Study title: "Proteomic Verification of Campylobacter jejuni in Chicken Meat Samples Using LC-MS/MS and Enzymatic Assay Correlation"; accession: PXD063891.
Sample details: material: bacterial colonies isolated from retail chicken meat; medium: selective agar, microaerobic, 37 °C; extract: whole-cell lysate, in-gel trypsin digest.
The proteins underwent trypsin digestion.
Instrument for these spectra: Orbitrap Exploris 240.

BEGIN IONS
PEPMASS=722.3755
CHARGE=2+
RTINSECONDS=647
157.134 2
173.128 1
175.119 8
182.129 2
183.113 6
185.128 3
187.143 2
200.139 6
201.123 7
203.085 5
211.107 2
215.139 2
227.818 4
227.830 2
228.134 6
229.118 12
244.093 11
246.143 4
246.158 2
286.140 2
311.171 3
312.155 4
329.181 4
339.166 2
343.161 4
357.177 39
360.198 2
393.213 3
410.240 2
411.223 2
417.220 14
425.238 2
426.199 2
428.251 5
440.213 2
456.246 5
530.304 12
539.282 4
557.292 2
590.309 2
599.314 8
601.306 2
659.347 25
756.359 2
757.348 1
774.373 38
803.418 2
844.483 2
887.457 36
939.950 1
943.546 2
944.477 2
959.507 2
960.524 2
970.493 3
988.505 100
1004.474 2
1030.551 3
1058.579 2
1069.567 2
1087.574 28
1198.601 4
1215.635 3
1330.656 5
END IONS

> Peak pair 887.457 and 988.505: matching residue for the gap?
Taking the difference yields 101.048, in agreement with threonine (T), residue mass 101.048.

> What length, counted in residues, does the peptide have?
Residues: 13.

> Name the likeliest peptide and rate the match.
* LDQVTLDELGNAR 99%

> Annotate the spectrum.
y1 = 175.119, y2 = 246.158, y3 = 360.198, y4 = 417.220, y5 = 530.304, y6 = 659.347, y7 = 774.373, y8 = 887.457, y9 = 988.505, y10 = 1087.574, y11 = 1215.635, y12 = 1330.656, b2 = 229.118, b3 = 357.177, b4 = 456.246, b5 = 557.292, b11 = 1198.601, y7-H2O = 756.359, y7-NH3 = 757.348, y9-H2O = 970.493, y10-H2O = 1069.567, y11-H2O++ = 599.314, b2-H2O = 211.107, b3-H2O = 339.166, b5-H2O = 539.282, a2 = 201.123, a3 = 329.181, a4 = 428.251, int. TL-CO = 187.143, int. QV-CO = 200.139, int. TL = 215.139, int. QV = 228.134, int. DQ = 244.093, int. DQV = 343.161

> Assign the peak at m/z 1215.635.
The ion y11 gives the peak at m/z 1215.635; it corresponds to the last 11 residues (QVTLDELGNAR), charge 1+.